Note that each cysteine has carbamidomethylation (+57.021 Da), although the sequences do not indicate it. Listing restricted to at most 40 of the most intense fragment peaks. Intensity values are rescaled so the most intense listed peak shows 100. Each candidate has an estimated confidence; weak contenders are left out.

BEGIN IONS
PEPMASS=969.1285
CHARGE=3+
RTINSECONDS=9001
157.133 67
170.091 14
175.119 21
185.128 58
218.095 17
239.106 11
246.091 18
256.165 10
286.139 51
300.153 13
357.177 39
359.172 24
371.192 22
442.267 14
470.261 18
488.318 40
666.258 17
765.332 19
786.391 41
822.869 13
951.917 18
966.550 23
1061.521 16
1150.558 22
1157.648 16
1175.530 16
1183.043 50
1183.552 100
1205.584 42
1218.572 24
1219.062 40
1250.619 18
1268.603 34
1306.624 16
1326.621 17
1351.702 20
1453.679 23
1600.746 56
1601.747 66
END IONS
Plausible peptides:
- AIADVAPEGMNHVFFTGSGSEANDTVLR (0.90)
Intensity explained: 68%; Backbone bonds with an ion: 12 of 27; Taxon: Pseudomonas aeruginosa; Residues the ladder does not order: A1-I2, P7-V13, G17-S18, G19-D24, T25-L27
Peak annotations:
- 157.133: a2
- 175.119: y1
- 185.128: b2
- 218.095: int MN-CO
- 246.091: int MN
- 256.165: b3
- 286.139: int ADV
- 300.153: int IAD
- 357.177: int ADVA
- 371.192: b4
- 442.267: a5
- 470.261: b5
- 488.318: y4
- 1061.521: y10
- 1183.043: y22^2+
- 1183.552: y22^2+ 13C
- 1205.584: y12
- 1218.572: y23^2+
- 1306.624: y13
- 1453.679: y14
- 1600.746: y15
- 1601.747: y15 13C

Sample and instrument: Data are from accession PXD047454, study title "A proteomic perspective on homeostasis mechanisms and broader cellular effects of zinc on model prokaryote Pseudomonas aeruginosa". The sample was obtained from Pseudomonas aeruginosa PAO1. Proteomic study of how zinc availability affects Pseudomonas aeruginosa, comparing cultures grown in M9 minimal medium with or without 14.2 µM added Zn2+. Strain MPAO1 and a cntM knockout unable to make the zinc-complexing metabolite pseudopaline were used, with biological triplicates analysed by both DDA and DIA. Recorded for this sample: material: cells; medium: M9 minimal medium; time: 16 h (mid-log phase). The protease used was trypsin. The mass spectrometer used for acquisition was Q Exactive.